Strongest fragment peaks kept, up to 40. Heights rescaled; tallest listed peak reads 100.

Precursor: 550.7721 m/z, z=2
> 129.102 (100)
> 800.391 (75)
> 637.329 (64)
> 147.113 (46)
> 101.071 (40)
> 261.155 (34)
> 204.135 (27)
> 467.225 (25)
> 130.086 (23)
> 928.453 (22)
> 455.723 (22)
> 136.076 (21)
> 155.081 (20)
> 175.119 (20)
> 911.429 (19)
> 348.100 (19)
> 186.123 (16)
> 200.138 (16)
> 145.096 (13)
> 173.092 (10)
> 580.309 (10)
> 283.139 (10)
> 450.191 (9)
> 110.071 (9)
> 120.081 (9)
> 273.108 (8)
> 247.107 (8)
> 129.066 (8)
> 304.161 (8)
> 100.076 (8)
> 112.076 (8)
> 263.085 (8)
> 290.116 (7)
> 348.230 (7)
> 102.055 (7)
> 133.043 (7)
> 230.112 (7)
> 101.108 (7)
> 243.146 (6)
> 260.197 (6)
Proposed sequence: ATQYGIYER, 0.99
Molecular formula: C49H73N13O16
Theoretical neutral mass: 1099.5298 Da
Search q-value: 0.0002
Source protein: Palmitoyltransferase ZDHHC17 (Zdhhc17, Q80TN5)
Organism: Mus musculus
Stretches of unproven order: A1-T2
Identified fragments: 175.119 y1; 304.161 y2; 467.225 y3; 580.309 y4; 637.329 y5; 800.391 y6; 928.453 y7; 173.092 b2; 911.429 y7-NH3; 455.723 y7-H2O++; 155.081 b2-H2O; 283.139 b3-H2O; 145.096 a2; 230.112 int. TQ; 101.071 immonium Q; 102.055 immonium E; 136.076 immonium Y

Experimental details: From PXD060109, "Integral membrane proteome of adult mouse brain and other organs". Derived from Mus musculus. Recorded for this sample: genotype: wild type; material: kidney; extract: integral membrane fraction (carbonate-extracted); time: adult. The peptides come from proteins digested with trypsin.